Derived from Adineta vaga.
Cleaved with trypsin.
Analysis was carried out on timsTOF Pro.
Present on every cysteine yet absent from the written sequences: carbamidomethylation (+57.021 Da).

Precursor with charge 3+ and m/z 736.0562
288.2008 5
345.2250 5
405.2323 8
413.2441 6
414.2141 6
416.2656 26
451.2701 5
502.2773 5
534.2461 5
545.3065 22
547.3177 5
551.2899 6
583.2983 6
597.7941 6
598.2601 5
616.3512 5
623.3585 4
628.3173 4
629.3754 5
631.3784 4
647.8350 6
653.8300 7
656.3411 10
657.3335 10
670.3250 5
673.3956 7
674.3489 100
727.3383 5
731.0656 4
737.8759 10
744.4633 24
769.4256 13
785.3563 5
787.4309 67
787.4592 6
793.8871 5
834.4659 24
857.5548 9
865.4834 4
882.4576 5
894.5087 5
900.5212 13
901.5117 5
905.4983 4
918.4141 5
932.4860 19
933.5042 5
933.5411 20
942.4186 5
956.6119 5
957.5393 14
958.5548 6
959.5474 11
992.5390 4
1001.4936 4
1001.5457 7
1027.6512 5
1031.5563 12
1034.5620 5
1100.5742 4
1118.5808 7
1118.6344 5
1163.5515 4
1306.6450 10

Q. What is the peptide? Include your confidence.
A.
1. YLLLHEYVSMGLLEEAGIR [99%]

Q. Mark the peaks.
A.
674.3489  y6
787.4309  y7
416.2656  y4
545.3065  y5
932.4860  b7
957.5393  y9
900.5212  y8
769.4256  b6
1031.5563  b8
656.3411  y6-H2O
1306.6450  b11
653.8300  b11 2+
1118.5808  b9
288.2008  y2
345.2250  y3
1100.5742  b9-H2O

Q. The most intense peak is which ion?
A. The signal at m/z 674.3489 is annotated y6: the last 6 residues (EEAGIR), charge 1+.

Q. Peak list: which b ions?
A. b6, b7, b8, b9 and b11.